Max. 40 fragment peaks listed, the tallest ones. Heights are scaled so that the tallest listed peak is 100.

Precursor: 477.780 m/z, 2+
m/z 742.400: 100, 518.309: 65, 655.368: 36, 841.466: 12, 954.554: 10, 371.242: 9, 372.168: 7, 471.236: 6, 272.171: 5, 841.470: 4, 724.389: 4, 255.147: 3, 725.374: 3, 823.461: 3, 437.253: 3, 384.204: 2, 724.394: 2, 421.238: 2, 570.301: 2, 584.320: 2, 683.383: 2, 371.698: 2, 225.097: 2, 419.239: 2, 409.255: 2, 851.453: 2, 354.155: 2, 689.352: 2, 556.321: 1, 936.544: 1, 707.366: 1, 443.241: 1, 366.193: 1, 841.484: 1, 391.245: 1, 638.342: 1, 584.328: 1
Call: LVSHFVPR, 99%
Elemental formula: C45H71N13O10 | Share of listed intensity explained: 93% | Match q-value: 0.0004 | Taxon: Chryseobacterium nematophagum | Observed mass: 953.545 Da | Peptide ends: one end was not made by the enzyme | Residues whose order the peaks leave open: P7-R8
Assignments: {"int. SH": 225.097, "y2-NH3+": 255.147, "y2+": 272.171, "int. SHF-H2O": 354.155, "y3+": 371.242, "y6++": 371.698, "int. SHF": 372.168, "int. HFV": 384.204, "a4+": 409.255, "b4-H2O+": 419.239, "y7++": 421.238, "b4+": 437.253, "int. VSHF": 471.236, "y4+": 518.309, "a5+": 556.321, "b5+": 584.320, "y5-NH3+": 638.342, "y5+": 655.368, "b6+": 683.383, "y6-H2O+": 724.389, "y6-NH3+": 725.374, "y6+": 742.400, "y7-H2O+": 823.461, "y7+": 841.466, "p+": 954.554}

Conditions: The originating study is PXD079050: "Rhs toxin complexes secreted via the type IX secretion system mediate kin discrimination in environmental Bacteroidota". Origin (species): Chryseobacterium nematophagum. Sample conditions: material: culture supernatant (secreted proteins); genotype: wild type; time: overnight culture; extract: TCA precipitation. Proteolysis was carried out with trypsin. The spectra were recorded on timsTOF HT.